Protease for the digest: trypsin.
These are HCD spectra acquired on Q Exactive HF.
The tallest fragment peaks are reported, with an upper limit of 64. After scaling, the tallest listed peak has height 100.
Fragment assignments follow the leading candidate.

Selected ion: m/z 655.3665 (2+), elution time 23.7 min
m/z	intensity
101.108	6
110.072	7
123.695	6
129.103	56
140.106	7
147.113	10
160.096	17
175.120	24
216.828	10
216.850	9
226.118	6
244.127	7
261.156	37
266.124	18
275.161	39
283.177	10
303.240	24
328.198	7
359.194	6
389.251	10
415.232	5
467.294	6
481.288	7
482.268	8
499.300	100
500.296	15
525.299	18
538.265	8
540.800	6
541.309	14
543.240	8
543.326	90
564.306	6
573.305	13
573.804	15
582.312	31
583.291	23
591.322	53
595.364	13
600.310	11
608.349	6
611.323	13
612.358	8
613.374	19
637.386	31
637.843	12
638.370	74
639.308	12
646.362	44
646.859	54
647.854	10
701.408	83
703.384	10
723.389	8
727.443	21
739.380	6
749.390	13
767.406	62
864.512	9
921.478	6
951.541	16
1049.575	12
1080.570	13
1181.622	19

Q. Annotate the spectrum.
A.
543.326  y5
767.406  b6
129.103  y1-18
646.859  parent-17^2+
591.322  y10^2+
646.362  parent-18^2+
261.156  y2
582.312  b10^2+
583.291  b5
727.443  y6
1181.622  y10
525.299  b9^2+
951.541  y8
573.804  b10-17^2+
749.390  b6-18
1080.570  y9
573.305  b10-18^2+
1049.575  b9
283.177  int. PGK
147.113  y1
389.251  y3
864.512  y7
538.265  int. ESHK[Propionyl]
244.127  y2-17
110.072  imm(H)
921.478  b8
359.194  b3
540.800  y9^2+
101.108  a1

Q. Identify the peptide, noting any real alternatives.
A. KTESHK[Propionyl]PGKNK (prob. 0.90)

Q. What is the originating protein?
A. Histone H2A type 2-B (H2AC21, Q8IUE6), residues 120 to 130.